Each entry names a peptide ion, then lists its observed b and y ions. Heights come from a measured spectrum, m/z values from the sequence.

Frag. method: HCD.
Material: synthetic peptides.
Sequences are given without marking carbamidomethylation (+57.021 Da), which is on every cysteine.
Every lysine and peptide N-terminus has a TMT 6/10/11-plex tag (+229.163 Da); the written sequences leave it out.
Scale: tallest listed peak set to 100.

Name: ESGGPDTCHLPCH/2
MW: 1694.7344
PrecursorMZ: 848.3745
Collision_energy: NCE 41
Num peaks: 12
156.077 100 y1+
316.107 47 y2+
359.213 22 b1+
413.160 57 y3+
446.245 10 b2+
503.266 10 b3+
560.288 34 b4+
585.756 9 b9++
772.367 71 b6+
873.415 25 b7+
1033.446 53 b8+
1170.505 19 b9+

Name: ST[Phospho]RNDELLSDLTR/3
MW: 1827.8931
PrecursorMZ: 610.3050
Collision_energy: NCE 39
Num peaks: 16
175.119 91 y1+
276.167 9 y2+
317.202 6 b1+
389.251 100 y3+
442.197 4 b5++
504.278 11 y4+
506.719 7 b6++
563.261 4 b7++
591.310 54 y5+
666.349 8 y11++
704.394 39 y6+
720.832 4 b10++
817.478 24 y7+
946.520 29 y8+
1061.547 6 y9+
1175.590 3 y10+

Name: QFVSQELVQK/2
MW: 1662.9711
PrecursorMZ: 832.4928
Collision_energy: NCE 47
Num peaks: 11
358.229 100 b1+
376.276 22 y1+
504.334 15 y2+
505.297 52 b2+
603.403 8 y3+
604.366 21 b3+
691.398 11 b4+
716.487 3 y4+
819.456 11 b5+
948.499 11 b6+
1061.583 2 b7+

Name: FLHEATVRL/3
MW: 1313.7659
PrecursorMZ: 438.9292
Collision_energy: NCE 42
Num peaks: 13
288.203 4 y2+
314.194 8 b3++
377.239 100 b1+
378.716 6 b4++
387.271 4 y3+
413.233 1 y7++
414.234 1 b5++
488.319 8 y4+
490.323 69 b2+
559.356 16 y5+
627.382 4 b3+
688.399 10 y6+
825.458 1 y7+

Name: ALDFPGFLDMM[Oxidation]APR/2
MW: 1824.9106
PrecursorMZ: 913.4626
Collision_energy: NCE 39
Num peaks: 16
175.119 8 y1+
272.172 12 y2+
301.207 30 b1+
343.209 8 y3+
414.291 16 b2+
529.318 100 b3+
621.285 7 y5+
676.387 27 b4+
773.440 2 b5+
830.461 11 b6+
977.529 7 b7+
1090.613 2 b8+
1150.538 3 y10+
1205.640 13 b9+
1297.607 2 y11+
1336.681 2 b10+

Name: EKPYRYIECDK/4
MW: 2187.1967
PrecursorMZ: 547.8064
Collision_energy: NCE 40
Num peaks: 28
326.170 5 y3++
358.739 73 b2++
359.213 16 b1+
376.276 100 y1+
378.234 24 b5+++
407.265 6 b3++
432.589 2 b6+++
470.283 4 b7+++
488.797 26 b4++
491.303 46 y2+
513.297 15 b8+++
566.641 4 b9+++
566.848 6 b5++
604.983 31 b10+++
606.816 2 y7++
610.671 20 y10+++
651.333 67 y3+
704.921 2 b7++
716.471 4 b2+
736.874 27 y9++
769.443 10 b8++
780.376 52 y4+
849.458 2 b9++
893.460 18 y5+
906.971 20 b10++
915.503 9 y10++
976.587 2 b4+
1056.523 12 y6+

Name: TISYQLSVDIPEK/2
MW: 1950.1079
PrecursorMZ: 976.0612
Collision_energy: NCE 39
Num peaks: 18
331.218 34 b1+
376.276 44 y1+
444.302 22 b2+
505.318 5 y2+
531.334 25 b3+
602.371 100 y3+
694.397 15 b4+
715.455 33 y4+
822.456 32 b5+
830.482 9 y5+
929.551 3 y6+
935.540 14 b6+
1016.583 9 y7+
1022.572 10 b7+
1121.640 3 b8+
1129.667 5 y8+
1236.667 35 b9+
1349.751 6 b10+

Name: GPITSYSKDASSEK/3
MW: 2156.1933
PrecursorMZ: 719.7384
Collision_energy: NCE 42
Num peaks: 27
287.192 100 b1+
376.276 76 y1+
384.244 19 b2+
497.328 49 b3+
505.318 24 y2+
592.350 33 y3+
598.376 39 b4+
611.856 9 y7++
646.884 11 b8++
655.372 13 y8++
679.382 35 y4+
685.408 28 b5+
704.398 67 b9++
736.904 7 y9++
739.916 8 b10++
750.419 74 y5+
780.419 12 y10++
783.432 8 b11++
826.948 4 b12++
830.943 18 y11++
848.472 14 b6+
865.446 31 y6+
891.470 8 b13++
935.504 7 b7+
936.012 9 y13++
1309.736 4 y8+
1407.788 4 b9+

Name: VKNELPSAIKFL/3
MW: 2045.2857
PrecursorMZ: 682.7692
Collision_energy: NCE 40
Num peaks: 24
132.102 7 y1+
279.170 2 y2+
329.239 10 b1+
343.752 5 b2++
400.773 15 b3++
465.295 100 b4++
521.837 30 b5++
570.363 5 b6++
613.879 11 b7++
636.428 19 y3+
649.398 10 b8++
686.497 2 b2+
705.940 3 b9++
749.512 7 y4+
800.539 3 b3+
820.549 5 y5+
859.534 2 y11++
907.581 7 y6+
929.582 9 b4+
1004.634 19 y7+
1042.666 5 b5+
1117.718 3 y8+
1226.751 1 b7+
1297.788 2 b8+

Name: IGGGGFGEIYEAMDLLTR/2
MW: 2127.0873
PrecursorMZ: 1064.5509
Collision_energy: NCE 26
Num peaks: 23
175.119 24 y1+
276.167 6 y2+
343.254 48 b1+
389.251 9 y3+
400.276 12 b2+
502.335 100 y4+
514.319 10 b4+
571.340 9 b5+
617.362 7 y5+
718.409 14 b6+
748.402 5 y6+
819.439 25 y7+
904.473 27 b8+
948.482 10 y8+
1017.557 25 b9+
1111.545 10 y9+
1180.620 11 b10+
1224.629 12 y10+
1309.663 15 b11+
1353.672 6 y11+
1410.693 6 y12+
1626.767 18 b14+
1785.848 13 y17+

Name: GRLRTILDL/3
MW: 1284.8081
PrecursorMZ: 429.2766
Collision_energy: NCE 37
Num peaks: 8
132.102 100 y1+
222.150 36 b2++
247.129 52 y2+
356.743 15 b4++
407.266 36 b5++
463.809 70 b6++
520.351 42 b7++
577.864 48 b8++